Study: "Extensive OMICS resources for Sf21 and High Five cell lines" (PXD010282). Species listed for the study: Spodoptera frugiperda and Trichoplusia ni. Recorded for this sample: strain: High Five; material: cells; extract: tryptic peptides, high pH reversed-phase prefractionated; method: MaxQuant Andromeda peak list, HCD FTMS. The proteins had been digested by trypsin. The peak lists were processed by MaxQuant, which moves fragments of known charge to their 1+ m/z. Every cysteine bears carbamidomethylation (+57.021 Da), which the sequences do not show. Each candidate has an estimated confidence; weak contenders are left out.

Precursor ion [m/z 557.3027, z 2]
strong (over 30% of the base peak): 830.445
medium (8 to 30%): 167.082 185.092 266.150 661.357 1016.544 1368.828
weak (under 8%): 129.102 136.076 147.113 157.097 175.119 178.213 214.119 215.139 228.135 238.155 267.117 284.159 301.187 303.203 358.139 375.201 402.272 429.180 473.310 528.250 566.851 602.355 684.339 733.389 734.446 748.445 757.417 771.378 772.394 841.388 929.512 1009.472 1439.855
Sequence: PSVPMEAVGVK (very high)
Modified residues: none
Molecular formula: C49H84N12O15S
Explained intensity: 75%
Bonds covered: 9 of 10
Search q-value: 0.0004
Neutral mass: 1112.591 Da
Stretches of unproven order: G9-V10
Marked peaks: 147.113 = y1; 303.203 = y3; 402.272 = y4; 473.310 = y5; 602.355 = y6; 733.389 = y7; 830.445 = y8; 929.512 = y9; 1016.544 = y10; 185.092 = b2; 284.159 = b3; 129.102 = y1-H2O; 167.082 = b2-H2O; 266.150 = b3-H2O; 157.097 = a2; 228.135 = internal AVG; 429.180 = internal PMEA; 528.250 = internal PMEAV